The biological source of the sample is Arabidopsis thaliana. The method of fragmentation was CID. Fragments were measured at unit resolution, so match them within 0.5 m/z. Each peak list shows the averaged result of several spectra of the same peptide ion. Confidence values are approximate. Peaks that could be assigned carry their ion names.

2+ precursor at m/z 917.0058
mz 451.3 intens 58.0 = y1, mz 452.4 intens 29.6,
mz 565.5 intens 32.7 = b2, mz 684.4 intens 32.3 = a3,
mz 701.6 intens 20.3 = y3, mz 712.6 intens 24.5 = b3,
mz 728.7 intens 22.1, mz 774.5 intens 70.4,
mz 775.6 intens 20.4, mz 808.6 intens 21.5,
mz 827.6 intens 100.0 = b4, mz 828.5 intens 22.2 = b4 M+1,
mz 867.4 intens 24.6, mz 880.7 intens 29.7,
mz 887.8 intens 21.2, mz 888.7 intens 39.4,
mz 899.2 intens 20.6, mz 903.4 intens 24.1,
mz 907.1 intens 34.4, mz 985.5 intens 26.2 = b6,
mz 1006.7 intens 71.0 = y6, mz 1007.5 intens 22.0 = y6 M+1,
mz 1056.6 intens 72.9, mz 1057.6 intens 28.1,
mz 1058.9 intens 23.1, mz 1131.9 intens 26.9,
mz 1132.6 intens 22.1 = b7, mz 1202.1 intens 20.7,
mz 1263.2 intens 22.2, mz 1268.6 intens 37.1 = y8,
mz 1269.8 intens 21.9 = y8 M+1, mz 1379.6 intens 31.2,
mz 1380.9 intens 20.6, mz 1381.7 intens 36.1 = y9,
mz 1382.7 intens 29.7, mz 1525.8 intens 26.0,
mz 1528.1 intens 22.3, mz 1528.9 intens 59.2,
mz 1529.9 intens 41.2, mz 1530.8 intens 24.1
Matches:
1) (+304.21)-FIFDSAFSYK(+304.21)	very high, 99%
PTMs: an iTRAQ 8-plex tag on the N-terminus and an iTRAQ 8-plex tag on K10
Bond coverage: 7 of 9
Source protein: Long chain acyl-CoA synthetase 4 (LACS4, Q9T0A0)
Residues: 346-355
Species: Arabidopsis thaliana
Order not shown by the fragments: S5-A6, S8-Y9